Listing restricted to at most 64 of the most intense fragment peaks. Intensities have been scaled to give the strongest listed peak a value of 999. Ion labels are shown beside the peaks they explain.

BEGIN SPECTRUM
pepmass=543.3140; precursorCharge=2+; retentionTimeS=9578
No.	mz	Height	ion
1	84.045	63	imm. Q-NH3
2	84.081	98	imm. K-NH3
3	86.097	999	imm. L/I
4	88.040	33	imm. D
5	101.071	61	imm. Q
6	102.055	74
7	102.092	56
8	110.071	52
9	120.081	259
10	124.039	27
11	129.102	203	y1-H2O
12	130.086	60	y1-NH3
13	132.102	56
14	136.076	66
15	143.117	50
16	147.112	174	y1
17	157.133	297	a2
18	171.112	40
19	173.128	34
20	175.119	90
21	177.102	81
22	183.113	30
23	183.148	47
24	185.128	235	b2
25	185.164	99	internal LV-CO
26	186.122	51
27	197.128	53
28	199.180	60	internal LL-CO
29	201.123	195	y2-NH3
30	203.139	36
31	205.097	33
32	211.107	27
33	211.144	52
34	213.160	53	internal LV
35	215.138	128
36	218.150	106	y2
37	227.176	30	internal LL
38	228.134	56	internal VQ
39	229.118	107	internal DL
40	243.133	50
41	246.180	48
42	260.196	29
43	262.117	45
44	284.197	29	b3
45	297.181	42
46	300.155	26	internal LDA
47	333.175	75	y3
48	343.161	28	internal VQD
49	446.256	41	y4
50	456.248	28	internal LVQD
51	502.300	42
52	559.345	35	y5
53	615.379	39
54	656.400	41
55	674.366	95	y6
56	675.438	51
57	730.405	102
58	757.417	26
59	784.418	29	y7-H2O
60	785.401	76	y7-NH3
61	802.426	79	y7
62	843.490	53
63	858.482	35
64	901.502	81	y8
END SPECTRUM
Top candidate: ALVQDLLDAK
Certainty: 99%
PTMs: none
Molecular formula: C48H84N12O16
Calculated monoisotopic mass: 1084.6128 Da
Error: +0.6 ppm
Matched intensity: 65%
Bonds covered: 8 of 9
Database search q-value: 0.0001

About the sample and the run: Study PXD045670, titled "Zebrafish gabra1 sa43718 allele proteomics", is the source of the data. The material is from Danio rerio. Recorded for this sample: material: whole brain homogenate. Proteins were proteolysed with trypsin. MS used: Q Exactive.